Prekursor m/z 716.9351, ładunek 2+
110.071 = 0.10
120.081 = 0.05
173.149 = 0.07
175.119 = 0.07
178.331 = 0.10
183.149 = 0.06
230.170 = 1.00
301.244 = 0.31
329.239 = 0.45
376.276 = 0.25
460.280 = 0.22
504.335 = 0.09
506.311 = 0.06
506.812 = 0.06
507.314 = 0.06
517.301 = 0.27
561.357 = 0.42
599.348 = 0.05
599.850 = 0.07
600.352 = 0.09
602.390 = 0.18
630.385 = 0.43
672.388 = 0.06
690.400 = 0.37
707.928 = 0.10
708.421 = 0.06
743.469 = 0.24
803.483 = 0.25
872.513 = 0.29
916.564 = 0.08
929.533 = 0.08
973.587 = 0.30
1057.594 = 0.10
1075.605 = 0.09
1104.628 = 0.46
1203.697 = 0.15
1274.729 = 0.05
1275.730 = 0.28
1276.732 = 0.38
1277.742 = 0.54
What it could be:
1. [TMT6plex]-VMGLIEGQK[TMT6plex], very strong, 99%
Mods: a TMT 6/10/11-plex tag on the N-terminus and a TMT 6/10/11-plex tag on K9
Calculated monoisotopic mass: 1431.8525 Da
Matched intensity: 72%
Cleavages seen: 8 of 8
From protein: Aldehyde dehydrogenase, dimeric NADP-preferring (ALDH3A1, P30838)
Protein positions: 294-302
Protein's organism: Homo sapiens
Precursor neutral mass: 1431.856 Da
Marked peaks: intact tag 230.170; y8 1104.628; b1 329.239; b4 630.385; y3 561.357; y4 690.400; a1 301.244; y7 973.587; b6 872.513; b3 517.301; y1 376.276; y5 803.483; b5 743.469; b2 460.280; a4 602.390; b8 1057.594; prec-H2O²⁺ 707.928; y2 504.335; y6 916.564; b7 929.533; prec-NH3²⁺ 708.421; y4-H2O 672.388

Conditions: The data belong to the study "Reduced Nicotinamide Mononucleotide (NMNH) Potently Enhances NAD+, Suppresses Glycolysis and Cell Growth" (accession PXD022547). Taxonomy: Homo sapiens. Experimental condition: material: cultured cells. The digest was prepared with trypsin. These are HCD spectra acquired on Orbitrap Fusion Lumos.